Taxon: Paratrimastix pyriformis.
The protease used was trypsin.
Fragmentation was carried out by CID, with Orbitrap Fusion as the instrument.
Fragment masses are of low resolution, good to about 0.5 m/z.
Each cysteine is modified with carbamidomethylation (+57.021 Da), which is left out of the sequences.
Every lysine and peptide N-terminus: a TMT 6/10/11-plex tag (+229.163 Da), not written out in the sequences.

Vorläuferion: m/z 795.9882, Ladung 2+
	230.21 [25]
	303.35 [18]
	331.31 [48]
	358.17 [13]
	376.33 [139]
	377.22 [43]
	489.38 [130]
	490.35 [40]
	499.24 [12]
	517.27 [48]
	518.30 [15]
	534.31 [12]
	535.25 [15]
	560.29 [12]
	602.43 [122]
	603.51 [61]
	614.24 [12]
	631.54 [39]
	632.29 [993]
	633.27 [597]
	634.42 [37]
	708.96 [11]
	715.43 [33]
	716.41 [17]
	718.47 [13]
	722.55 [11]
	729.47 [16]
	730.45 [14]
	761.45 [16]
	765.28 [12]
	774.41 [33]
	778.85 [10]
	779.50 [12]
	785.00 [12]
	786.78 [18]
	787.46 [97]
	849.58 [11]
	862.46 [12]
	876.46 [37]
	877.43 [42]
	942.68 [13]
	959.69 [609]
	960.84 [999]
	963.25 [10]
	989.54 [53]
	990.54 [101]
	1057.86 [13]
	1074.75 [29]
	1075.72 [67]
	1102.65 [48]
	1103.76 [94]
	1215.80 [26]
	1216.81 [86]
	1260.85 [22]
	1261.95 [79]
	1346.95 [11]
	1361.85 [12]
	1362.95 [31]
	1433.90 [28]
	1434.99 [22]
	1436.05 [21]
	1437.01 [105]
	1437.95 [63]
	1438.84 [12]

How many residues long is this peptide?
Residue count: 9.

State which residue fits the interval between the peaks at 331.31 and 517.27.
The gap equals 185.96 and corresponds to tryptophan (W), which has a residue mass of 186.08.

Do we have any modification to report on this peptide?
No, none.

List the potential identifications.
TWDPFIIIK - 99%

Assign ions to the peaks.
| m/z | ion |
|---|---|
| 331.31 | b1 |
| 376.33 | y1 |
| 377.22 | y1 isotope |
| 489.38 | y2 |
| 490.35 | y2 isotope |
| 517.27 | b2 |
| 518.30 | b2 isotope |
| 602.43 | y3 |
| 603.51 | y3 isotope |
| 632.29 | b3 |
| 715.43 | y4 |
| 716.41 | y4 isotope |
| 876.46 | b5 |
| 959.69 | y6 |
| 989.54 | b6 |
| 1074.75 | y7 |
| 1102.65 | b7 |
| 1215.80 | b8 |
| 1260.85 | y8 |